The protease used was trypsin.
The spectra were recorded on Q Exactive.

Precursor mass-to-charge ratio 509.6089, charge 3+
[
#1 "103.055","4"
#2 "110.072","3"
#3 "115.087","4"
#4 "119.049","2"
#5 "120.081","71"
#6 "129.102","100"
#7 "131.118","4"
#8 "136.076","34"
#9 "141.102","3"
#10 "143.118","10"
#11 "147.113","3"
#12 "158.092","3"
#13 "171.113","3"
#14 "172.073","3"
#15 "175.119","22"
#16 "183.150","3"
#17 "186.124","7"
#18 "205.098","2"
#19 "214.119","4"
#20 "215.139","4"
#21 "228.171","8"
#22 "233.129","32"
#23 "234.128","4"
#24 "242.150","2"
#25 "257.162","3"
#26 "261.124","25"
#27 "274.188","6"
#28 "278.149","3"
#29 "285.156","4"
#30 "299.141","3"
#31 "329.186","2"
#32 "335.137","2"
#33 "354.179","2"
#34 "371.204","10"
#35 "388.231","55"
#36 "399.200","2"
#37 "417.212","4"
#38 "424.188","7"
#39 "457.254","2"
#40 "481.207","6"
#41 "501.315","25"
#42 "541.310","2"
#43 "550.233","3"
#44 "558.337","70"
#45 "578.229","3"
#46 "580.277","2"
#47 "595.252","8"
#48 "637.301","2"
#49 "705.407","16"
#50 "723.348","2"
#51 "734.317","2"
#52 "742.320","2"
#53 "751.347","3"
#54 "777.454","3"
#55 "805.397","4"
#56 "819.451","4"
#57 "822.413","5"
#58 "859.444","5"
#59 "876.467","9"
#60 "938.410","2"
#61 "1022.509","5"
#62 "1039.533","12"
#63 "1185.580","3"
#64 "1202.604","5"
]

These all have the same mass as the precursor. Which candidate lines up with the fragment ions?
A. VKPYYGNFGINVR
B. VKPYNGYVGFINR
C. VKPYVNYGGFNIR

Choice A (VKPYYGNFGINVR). Matched b and y ions stand at 12 for A, 6 for B and 4 for C.

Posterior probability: 98%
Fragment assignments: y1 (175.119) | y2 (274.188) | y3 (388.231) | y4 (501.315) | y5 (558.337) | y6 (705.407) | y7 (819.451) | y8 (876.467) | y9 (1039.533) | y10 (1202.604) | b2 (228.171) | b7 (822.413) | y1-NH3 (158.092) | y2-NH3 (257.162) | y3-NH3 (371.204) | y5-NH3 (541.310) | y8-NH3 (859.444) | y9-NH3 (1022.509) | y10-NH3 (1185.580) | GI-CO internal (143.118) | GI internal (171.113) | GN internal (172.073) | NV-CO internal (186.124) | FG internal (205.098) | NV internal (214.119) | PY-CO internal (233.129) | PY internal (261.124) | GIN internal (285.156) | YGN internal (335.137) | PYY internal (424.188) | PYYG internal (481.207) | PYYGN internal (595.252) | PYYGNF internal (742.320) | imm F (120.081) | imm Y (136.076)